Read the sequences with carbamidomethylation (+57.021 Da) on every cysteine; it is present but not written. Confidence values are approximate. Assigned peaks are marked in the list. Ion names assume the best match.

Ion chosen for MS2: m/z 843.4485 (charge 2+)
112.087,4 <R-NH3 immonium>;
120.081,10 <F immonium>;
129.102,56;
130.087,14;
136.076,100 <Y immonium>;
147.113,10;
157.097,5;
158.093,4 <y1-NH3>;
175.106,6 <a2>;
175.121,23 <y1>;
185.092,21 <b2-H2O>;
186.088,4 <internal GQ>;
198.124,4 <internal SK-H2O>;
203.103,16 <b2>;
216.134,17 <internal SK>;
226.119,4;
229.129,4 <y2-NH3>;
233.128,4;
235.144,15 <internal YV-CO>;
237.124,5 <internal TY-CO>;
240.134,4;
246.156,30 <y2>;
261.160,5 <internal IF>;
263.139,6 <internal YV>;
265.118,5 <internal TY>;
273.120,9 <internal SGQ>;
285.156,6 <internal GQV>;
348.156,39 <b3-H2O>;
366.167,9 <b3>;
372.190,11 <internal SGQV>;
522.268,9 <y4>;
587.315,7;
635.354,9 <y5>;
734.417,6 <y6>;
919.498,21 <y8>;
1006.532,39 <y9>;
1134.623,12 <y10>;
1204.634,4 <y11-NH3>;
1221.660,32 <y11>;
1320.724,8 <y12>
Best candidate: TTYVSKSGQVIFEAR
Reliability: 99%
Alternatives: -
Modifications: none
Chemical formula: C75H120N20O24
Calculated monoisotopic mass: 1684.8784 Da
Cleavages seen: 11 of 14
Observed mass: 1684.882 Da
Order not shown by the fragments: G8-Q9, F12-E13

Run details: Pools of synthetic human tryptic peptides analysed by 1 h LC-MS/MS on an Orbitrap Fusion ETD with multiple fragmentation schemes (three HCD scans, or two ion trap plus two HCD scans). Experimental condition: run type: standard. MS/MS fragmentation: HCD. Material: synthetic peptides.